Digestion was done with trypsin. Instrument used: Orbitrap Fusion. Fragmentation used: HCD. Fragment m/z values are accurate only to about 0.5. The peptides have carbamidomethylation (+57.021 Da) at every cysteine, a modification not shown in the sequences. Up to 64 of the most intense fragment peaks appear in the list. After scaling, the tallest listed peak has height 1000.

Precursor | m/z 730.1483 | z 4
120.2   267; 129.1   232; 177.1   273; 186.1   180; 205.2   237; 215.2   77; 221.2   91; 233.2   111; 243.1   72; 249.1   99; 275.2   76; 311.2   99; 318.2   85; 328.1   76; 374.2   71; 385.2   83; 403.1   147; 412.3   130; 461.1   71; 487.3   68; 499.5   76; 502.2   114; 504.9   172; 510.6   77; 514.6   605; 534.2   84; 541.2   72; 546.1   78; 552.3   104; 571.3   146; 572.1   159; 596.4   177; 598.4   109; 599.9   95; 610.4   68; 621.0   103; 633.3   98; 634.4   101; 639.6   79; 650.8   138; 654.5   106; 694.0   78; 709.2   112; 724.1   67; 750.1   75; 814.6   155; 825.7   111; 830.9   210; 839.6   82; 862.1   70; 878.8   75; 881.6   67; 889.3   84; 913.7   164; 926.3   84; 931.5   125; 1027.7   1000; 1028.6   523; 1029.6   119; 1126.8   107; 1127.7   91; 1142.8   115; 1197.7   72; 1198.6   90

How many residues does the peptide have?
It has 27 residues.

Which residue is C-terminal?
Lysine, K.

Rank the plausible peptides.
GFLGKPTLVNNVMTFTAVPYILEHGAK - 99%

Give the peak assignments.
120.2 is imm. F, 205.2 is b(2), 275.2 is y(3), 318.2 is b(3), 328.1 is y(6)++, 412.3 is y(4), 514.6 is b(10)++ or y(9)++, 541.2 is y(5), 571.3 is b(11)++, 621.0 is b(12)++, 654.5 is y(6), 814.6 is b(8), 839.6 is y(15)++, 889.3 is y(16)++, 913.7 is b(9), 1027.7 is b(10) or y(9), 1126.8 is y(10), 1127.7 is y(10) iso1, 1197.7 is y(11)

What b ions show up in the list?
b2, b3, b8, b9, b11 and b12.

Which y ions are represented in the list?
y3, y4, y5, y6, y10, y11, y15 and y16.

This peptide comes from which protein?
Formate dehydrogenase (KEC54_25360, A0AAX3WHX1), residues 298 to 324 (not unique: other genes encoding it, 2).

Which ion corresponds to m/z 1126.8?
m/z 1126.8 is assigned as y(10), that is, the last 10 residues (VPYILEHGAK), charge 1+.